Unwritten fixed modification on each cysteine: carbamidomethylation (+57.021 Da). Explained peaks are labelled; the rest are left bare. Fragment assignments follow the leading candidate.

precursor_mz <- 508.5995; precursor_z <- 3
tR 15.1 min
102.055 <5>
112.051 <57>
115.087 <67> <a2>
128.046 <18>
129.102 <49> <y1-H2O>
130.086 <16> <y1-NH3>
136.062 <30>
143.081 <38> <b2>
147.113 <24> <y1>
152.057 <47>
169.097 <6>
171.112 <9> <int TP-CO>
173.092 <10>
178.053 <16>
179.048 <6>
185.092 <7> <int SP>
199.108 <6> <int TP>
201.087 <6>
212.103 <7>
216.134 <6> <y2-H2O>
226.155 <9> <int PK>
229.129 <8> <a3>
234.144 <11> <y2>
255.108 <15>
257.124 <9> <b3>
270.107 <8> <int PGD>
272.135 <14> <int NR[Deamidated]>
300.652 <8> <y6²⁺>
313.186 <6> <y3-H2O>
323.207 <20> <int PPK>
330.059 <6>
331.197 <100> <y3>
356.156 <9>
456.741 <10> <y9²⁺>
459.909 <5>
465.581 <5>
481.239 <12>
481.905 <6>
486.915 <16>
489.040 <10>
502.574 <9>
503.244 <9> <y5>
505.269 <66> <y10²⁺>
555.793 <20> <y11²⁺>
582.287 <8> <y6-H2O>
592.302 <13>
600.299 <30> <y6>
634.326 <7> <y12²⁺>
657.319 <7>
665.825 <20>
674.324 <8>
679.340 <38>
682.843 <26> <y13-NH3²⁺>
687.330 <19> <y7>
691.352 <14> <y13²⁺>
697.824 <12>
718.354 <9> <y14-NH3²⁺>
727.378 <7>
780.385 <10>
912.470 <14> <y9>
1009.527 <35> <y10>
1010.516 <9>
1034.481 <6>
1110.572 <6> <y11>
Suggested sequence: AANR[Deamidated]TPPKSPGDPSK (90%)
Elemental formula: C64H106N20O23
Theoretical neutral mass: 1522.7740 Da
Precursor error: +1.8 ppm
Explained intensity: 61%
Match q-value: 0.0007
Protein: Tubulin polymerization-promoting protein (TPPP, O94811)
Residues: 10-24
Species: Homo sapiens
Order not shown by the fragments: P7-K8, G11-D12

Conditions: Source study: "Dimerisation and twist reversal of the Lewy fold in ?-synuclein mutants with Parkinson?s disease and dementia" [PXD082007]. The specimen is from Homo sapiens. The sample: material: brain; extract: sarkosyl-insoluble fraction; method: label-free LC-MS/MS, Q Exactive Plus. The digestion used trypsin. The spectra were recorded with HCD fragmentation.